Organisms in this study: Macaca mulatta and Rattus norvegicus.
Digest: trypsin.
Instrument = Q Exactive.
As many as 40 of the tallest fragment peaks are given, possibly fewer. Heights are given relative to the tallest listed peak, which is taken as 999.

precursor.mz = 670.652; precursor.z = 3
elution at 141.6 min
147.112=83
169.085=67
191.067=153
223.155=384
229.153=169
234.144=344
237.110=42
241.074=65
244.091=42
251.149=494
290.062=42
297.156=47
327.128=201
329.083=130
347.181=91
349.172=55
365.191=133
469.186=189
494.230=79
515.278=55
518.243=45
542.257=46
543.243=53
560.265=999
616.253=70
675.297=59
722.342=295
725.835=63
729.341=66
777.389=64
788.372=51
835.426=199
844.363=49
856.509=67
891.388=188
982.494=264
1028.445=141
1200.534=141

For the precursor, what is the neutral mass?
From (m/z − 1.00728) × 3 we get 2008.934 Da.

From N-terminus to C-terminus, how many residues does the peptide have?
Length: 17 residues.

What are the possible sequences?
HLNEIDLFHCIDPNDSK (99%)

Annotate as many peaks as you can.
560.265	y5
251.149	b2
223.155	a2
234.144	y2
722.342	b6
982.494	b8
327.128	int DPN
835.426	b7
469.186	int HCID
891.388	y8
1028.445	y9
365.191	b3
347.181	b3-H2O
147.112	y1
494.230	b4
241.074	int HC
725.835	b12++
675.297	y6
349.172	y3
543.243	y5-NH3
788.372	y7
542.257	y5-H2O
244.091	int NE

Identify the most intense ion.
Ion: y5. m/z: 560.265. Corresponds to the last 5 residues (PNDSK), charge 1+.

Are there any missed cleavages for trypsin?
Missed cleavages: none.

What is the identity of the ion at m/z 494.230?
m/z 494.230 = b4; the first 4 residues (HLNE), charge 1+.

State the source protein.
Prostaglandin E synthase 3 (Ptges3, P83868, Rattus norvegicus), residues 49 to 65 (shared; other genes: 1).